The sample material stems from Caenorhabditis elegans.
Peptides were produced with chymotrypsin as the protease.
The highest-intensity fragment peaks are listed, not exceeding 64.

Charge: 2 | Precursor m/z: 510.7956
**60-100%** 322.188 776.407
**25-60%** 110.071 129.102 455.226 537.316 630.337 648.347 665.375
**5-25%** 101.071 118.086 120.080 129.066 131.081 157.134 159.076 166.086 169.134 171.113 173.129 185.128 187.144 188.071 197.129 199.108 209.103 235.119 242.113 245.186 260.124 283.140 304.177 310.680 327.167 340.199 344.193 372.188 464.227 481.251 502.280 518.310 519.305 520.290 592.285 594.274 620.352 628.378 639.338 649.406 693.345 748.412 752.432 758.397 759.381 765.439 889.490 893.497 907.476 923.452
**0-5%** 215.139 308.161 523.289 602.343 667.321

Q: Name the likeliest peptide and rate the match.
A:
1. ALHPTQQIL (0.99)

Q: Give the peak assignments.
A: {"101.07": "immonium Q", "110.07": "immonium H", "157.13": "a2", "171.11": "internal-PT-CO", "185.13": "b2", "199.11": "internal-PT", "235.12": "internal-HP", "245.19": "y2", "304.18": "b3-H2O", "322.19": "b3", "327.17": "internal-PTQ", "455.23": "internal-PTQQ", "464.23": "internal-HPTQ", "502.28": "precursor-NH3²⁺", "520.29": "b5", "620.35": "a6", "630.34": "b6-H2O", "648.35": "b6", "748.41": "a7", "758.40": "b7-H2O", "759.38": "b7-NH3", "776.41": "b7", "889.49": "b8"}